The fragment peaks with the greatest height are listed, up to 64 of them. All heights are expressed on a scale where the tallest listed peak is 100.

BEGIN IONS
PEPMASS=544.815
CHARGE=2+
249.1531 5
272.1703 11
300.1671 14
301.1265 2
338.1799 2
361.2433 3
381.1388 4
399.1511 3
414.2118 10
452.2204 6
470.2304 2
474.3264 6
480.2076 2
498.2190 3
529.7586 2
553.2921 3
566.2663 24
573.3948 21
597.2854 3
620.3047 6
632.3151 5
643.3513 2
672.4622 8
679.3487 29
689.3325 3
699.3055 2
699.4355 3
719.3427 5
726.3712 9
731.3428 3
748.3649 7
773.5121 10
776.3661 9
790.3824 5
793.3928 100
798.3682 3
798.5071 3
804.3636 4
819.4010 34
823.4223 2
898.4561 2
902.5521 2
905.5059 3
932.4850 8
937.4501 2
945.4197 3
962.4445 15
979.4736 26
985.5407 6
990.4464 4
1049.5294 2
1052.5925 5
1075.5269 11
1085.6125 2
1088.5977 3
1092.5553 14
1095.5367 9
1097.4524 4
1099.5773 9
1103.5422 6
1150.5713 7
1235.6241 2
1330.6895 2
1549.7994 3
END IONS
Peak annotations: 361.24 y3 +TLK, 474.33 y4 +L, 573.39 y5 +V, 672.46 y6 +V, 773.51 y7 +T, 902.55 y8 +E, 399.15 b4-18, 498.22 b5-18, 597.29 b6-18
Putative peptide: EGETVVLTLK, 90%
Modifications: none; Molecular formula: C48H85N11O17; Calculated mass: 1087.6125 Da; Intensity explained: 11%; Bond coverage: 6 of 9; Residues whose order the peaks leave open: E1-G2, T8-K10

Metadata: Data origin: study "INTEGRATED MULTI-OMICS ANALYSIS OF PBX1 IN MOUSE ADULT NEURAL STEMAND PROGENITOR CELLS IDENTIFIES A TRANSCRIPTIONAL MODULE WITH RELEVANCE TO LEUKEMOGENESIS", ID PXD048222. Sample origin: Mus musculus. enzyme=trypsin. The peptides were measured on timsTOF Pro 2. Multiply charged fragments may be listed at their singly charged m/z, since the data were charge-deconvoluted.